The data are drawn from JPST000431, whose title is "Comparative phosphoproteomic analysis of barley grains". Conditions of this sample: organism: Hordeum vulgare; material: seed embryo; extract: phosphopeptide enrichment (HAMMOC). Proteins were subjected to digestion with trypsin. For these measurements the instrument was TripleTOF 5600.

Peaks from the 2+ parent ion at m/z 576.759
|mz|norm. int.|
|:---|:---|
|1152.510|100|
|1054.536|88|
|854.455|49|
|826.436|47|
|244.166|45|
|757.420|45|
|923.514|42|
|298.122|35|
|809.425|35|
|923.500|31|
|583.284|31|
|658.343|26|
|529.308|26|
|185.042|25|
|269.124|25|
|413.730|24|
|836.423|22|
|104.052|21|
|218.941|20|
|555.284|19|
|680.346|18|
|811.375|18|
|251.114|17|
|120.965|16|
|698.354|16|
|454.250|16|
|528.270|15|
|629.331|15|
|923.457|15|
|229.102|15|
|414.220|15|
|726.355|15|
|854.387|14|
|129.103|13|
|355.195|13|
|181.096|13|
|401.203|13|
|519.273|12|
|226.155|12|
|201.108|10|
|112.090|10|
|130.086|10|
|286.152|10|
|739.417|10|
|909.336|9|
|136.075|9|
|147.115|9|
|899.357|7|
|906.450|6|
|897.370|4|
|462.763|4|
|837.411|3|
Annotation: y1 +K = 147.115; y2 +P = 244.166; y4 +RE = 529.308; y5 +E = 658.343; y6 +V = 757.420; b2 +MP = 229.102; b7 = 909.336; y1-H2O = 129.103; y1-NH3 = 130.086; y2-H2O = 226.155; y3-H2O = 355.195; y6-H2O = 739.417; y7-H3PO4 = 826.436; y7-H3PO4^2 = 413.730; y8-H3PO4 = 923.500; b3-H3PO4 = 298.122; b7-H3PO4 = 811.375; a2 = 201.108; p = 1152.510; imm M = 104.052
Leading candidate: MPS[Phospho]VEREPK
P(correct): 0.99
Formula: C45H78N13O18PS; Share of listed intensity explained: 46%; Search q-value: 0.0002